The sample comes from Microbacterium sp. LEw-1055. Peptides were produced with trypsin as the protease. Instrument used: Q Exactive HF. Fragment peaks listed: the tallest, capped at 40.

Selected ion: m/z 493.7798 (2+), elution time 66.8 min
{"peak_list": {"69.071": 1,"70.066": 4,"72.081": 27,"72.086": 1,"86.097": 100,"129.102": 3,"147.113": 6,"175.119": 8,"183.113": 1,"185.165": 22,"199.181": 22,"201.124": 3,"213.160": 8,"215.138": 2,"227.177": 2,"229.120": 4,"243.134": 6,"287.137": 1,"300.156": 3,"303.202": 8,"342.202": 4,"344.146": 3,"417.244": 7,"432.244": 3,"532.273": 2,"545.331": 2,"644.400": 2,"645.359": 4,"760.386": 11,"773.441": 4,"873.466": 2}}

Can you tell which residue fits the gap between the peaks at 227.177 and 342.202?
The match is aspartate (D): gap 115.025, residue mass 115.027.

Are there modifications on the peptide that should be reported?
Modifications to report: none.

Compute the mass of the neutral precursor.
Subtract 1.00728 from the m/z and multiply the result by 2: 985.545 Da.

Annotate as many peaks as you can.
[(175.119, "y1"), (417.244, "y3"), (532.273, "y4"), (645.359, "y5"), (760.386, "y6"), (873.466, "y7"), (227.177, "b2"), (342.202, "b3"), (287.137, "y2-NH3"), (199.181, "a2"), (201.124, "internal ID-CO"), (215.138, "internal LE-CO"), (229.120, "internal ID"), (243.134, "internal LE"), (344.146, "internal DID"), (86.097, "imm(L/I)")]

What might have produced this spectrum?
IIDIDLER - 0.99
Likely interfering peptide: VLEVLEGVK, charge 2, m/z 493.30; its peaks: y1 147.113, b2 213.160, y3 303.202, y4 432.244, y5 545.331, y6 644.400, y7 773.441